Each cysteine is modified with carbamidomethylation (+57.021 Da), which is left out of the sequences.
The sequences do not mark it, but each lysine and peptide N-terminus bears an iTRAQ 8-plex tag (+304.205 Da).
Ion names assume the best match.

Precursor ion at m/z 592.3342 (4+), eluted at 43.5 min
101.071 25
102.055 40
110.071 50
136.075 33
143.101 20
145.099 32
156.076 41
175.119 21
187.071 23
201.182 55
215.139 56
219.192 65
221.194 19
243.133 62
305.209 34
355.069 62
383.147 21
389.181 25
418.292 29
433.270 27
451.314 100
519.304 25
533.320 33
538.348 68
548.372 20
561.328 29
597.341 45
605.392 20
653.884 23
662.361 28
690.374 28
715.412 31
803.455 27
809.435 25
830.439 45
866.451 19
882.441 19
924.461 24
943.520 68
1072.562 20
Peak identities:
- y(1), 451.31
- y(8)++, 597.34
- imm(E), 102.06
- b(2), 561.33
- b(4), 803.46
- b(1), 433.27
- imm(Q), 101.07
- y(9)++, 653.88
Rank 1: QQLEQELGVDLSDRK
How sure: 0.99
Mods: only the fixed ones; Monoisotopic mass: 2365.3063 Da; Cleavages seen: 6 of 14; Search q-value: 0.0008; Observed mass: 2365.308 Da

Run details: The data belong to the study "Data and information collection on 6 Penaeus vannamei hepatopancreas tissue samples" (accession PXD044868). The sample was sourced from Penaeus vannamei. Conditions of this sample: material: hepatopancreas; treatment: white spot syndrome virus infection; time: 12 h post infection. Digest: trypsin. For these measurements the instrument was Q Exactive HF.